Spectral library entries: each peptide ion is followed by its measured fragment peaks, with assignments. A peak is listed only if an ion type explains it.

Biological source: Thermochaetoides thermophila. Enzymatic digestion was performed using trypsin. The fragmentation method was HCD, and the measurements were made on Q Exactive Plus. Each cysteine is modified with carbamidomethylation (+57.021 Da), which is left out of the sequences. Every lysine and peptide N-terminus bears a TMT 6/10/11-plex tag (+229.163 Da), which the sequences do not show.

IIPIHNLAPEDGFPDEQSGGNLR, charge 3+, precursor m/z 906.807
110.071 / 28 imm(H)
175.118 / 4 y1
199.107 / 4 int(PE-CO)
227.102 / 4 int(PE)
230.170 / 10 tag ion
252.108 / 8 int(HN)
342.128 / 7 int(PED)
343.253 / 8 b1
399.148 / 4 int(PEDG)
402.269 / 43 b5^2+
456.337 / 21 b2
459.291 / 100 b6^2+
515.832 / 33 b7^2+
551.351 / 17 b8^2+
553.391 / 5 b3
603.320 / 4 y6
638.478 / 9 a4
666.474 / 59 b4
731.381 / 7 y7
803.532 / 9 b5
860.421 / 20 y8
917.574 / 8 b6
975.446 / 4 y9
1030.656 / 7 b7
1072.499 / 42 y10
1101.696 / 14 b8
1276.588 / 24 y12
1391.612 / 6 y13
1617.710 / 22 y15
Conf.: 99%

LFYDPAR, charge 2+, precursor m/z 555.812
120.081 / 2 imm(F)
158.092 / 3 y1-NH3
169.097 / 3 int(PA)
175.119 / 26 y1
230.170 / 17 tag ion
315.259 / 5 a1
325.198 / 4 y3-H2O
326.182 / 8 y3-NH3
343.208 / 100 y3
343.252 / 11 b1
490.322 / 8 b2
653.386 / 7 b3
768.414 / 99 b4
865.459 / 2 b5
936.502 / 3 b6
Conf.: 99%